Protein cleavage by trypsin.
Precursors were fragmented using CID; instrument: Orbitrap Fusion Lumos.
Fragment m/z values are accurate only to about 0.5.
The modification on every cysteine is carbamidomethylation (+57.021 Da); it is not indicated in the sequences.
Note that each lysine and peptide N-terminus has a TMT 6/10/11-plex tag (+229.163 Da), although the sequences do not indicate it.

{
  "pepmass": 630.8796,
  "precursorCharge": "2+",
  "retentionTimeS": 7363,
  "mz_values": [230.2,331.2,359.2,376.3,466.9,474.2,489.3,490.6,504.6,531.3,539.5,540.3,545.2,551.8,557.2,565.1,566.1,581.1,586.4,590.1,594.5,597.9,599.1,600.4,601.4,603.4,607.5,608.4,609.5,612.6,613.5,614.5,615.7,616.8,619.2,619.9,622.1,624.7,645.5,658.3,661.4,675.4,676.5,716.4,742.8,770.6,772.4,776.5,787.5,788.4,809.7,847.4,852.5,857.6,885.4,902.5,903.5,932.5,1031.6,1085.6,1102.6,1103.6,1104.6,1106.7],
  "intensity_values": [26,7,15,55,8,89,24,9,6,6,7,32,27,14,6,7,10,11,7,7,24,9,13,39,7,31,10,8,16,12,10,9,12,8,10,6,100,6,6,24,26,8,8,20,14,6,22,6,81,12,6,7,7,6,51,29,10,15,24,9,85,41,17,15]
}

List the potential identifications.
1. EDALNLK: very high, 99%

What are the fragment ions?
a1	331.2
b1	359.2
y1	376.3
b2	474.2
y2	489.3
b3	545.2
y3-NH3	586.4
y3	603.4
prec-H2O 2+	622.1
b4	658.3
y4	716.4
b5	772.4
y5	787.5
y5 13C	788.4
b6	885.4
y6	902.5
y6 13C	903.5

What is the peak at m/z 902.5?
The signal at m/z 902.5 is annotated y6: the last 6 residues (DALNLK), charge 1+.

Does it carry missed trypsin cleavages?
Missed cleavages: none.

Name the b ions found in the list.
b1, b2, b3, b4, b5 and b6.